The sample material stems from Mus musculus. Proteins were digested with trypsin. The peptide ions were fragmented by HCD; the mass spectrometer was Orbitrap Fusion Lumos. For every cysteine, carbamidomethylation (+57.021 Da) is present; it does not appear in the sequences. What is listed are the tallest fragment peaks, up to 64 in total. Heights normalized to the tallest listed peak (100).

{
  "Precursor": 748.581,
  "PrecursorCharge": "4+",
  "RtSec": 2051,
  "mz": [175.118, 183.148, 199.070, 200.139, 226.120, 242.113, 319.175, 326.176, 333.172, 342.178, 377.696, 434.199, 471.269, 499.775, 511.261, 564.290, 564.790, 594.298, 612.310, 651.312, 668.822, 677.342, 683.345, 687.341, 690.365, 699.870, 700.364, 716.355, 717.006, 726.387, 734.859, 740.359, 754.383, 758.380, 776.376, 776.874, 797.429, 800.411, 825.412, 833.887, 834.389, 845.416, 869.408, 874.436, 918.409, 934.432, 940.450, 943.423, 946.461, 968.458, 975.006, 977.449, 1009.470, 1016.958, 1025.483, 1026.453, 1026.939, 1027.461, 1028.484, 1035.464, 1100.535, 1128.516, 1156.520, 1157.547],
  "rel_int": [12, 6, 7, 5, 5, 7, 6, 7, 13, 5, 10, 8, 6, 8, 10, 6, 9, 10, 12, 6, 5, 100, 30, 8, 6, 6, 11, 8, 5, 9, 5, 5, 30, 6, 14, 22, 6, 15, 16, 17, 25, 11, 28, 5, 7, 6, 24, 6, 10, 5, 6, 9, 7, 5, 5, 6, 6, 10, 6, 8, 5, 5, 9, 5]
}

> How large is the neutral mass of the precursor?
A neutral mass of 2990.295 Da follows from (m/z − 1.00728) × 4.

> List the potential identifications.
RGPAETAAADSEADT(+79.97)DPEEERIEAGPAR - 99%

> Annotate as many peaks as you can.
| m/z | ion |
|---|---|
| 175.12 | y1 |
| 471.27 | y5 |
| 499.78 | y9++ |
| 564.29 | y10++ |
| 677.34 | y12++ |
| 734.86 | y13++ |
| 918.41 | y16++ |
| 511.26 | b5 |
| 612.31 | b6 |
| 683.35 | b7 |
| 342.18 | b7++ |
| 754.38 | b8 |
| 377.70 | b8++ |
| 825.41 | b9 |
| 940.45 | b10 |
| 1027.46 | b11 |
| 1156.52 | b12 |
| 668.82 | y12-NH3++ |
| 776.38 | y14-H3PO4++ |
| 833.89 | y15-H3PO4++ |
| 869.41 | y16-H3PO4++ |
| 977.45 | y18-H3PO4++ |
| 594.30 | b6-H2O |
| 333.17 | b7-H2O++ |
| 1009.47 | b11-H2O |
| 726.39 | a8 |
| 797.43 | a9 |
| 226.12 | internal GPA |
| 564.79 | y10++ iso1 |
| 776.87 | y14-H3PO4++ iso1 |
| 834.39 | y15-H3PO4++ iso1 |

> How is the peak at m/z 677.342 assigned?
m/z 677.342 is due to y12++, that is, the last 12 residues (PEEERIEAGPAR), charge 2+.

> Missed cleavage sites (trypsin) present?
The missed-cleavage count is 2, with no cut after R1 and R21.

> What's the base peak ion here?
m/z 677.342 is identified as y12++, representing the last 12 residues (PEEERIEAGPAR), charge 2+.